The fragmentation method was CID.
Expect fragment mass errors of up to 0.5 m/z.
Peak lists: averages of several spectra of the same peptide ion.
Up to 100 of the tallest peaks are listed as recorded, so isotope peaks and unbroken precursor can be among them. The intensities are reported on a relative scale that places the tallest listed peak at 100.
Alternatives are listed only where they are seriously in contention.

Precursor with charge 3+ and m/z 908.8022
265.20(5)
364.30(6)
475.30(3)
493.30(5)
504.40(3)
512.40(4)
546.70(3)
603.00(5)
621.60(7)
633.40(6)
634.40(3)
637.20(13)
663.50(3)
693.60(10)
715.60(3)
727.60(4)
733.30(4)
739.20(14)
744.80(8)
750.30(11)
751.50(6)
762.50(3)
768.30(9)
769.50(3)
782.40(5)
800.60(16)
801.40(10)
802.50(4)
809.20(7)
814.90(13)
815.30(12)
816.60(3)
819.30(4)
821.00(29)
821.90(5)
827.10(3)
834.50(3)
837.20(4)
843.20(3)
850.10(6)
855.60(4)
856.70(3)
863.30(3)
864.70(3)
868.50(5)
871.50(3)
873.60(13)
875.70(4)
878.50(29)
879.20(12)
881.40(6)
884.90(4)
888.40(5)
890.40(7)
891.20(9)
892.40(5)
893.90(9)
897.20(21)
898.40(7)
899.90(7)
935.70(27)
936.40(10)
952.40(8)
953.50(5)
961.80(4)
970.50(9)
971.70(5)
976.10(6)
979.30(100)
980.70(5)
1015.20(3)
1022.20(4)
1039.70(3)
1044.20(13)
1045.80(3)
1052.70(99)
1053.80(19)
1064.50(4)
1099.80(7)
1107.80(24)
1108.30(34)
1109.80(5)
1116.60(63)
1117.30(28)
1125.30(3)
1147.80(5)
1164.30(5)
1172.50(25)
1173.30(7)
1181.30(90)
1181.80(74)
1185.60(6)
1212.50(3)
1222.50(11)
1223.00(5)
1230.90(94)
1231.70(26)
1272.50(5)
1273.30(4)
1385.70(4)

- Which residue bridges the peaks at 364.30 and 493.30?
  Subtraction gives 129.00, which matches the residue mass of glutamate (E) (129.04).

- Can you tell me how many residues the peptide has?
  Length: 23 residues.

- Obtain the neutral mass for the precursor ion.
  Take the m/z, subtract 1.00728, multiply what remains by 3, and you get 2723.385 Da.

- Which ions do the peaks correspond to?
  633.40 (y5), 1185.60 (y9), 637.20 (y10²⁺), 1385.70 (y11), 693.60 (y11²⁺), 800.60 (y13²⁺), 850.10 (y14²⁺), 878.50 (y15²⁺), 935.70 (y16²⁺), 979.30 (y17²⁺), 1052.70 (y18²⁺), 1116.60 (y19²⁺), 744.80 (y19³⁺), 1181.30 (y20²⁺), 1230.90 (y21²⁺), 821.00 (y21³⁺), 265.20 (b2), 364.30 (b3), 493.30 (b4), 768.30 (b6), 1107.80 (y19-H2O²⁺), 952.40 (b8-NH3), 750.30 (b6-H2O or y12²⁺), 970.50 (y17-NH3²⁺ or y17-H2O²⁺), 953.50 (b8-NH3 13C)

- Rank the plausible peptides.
  TYVEQFSNGVTIISYNFKPELFK
Estimated confidence: 99%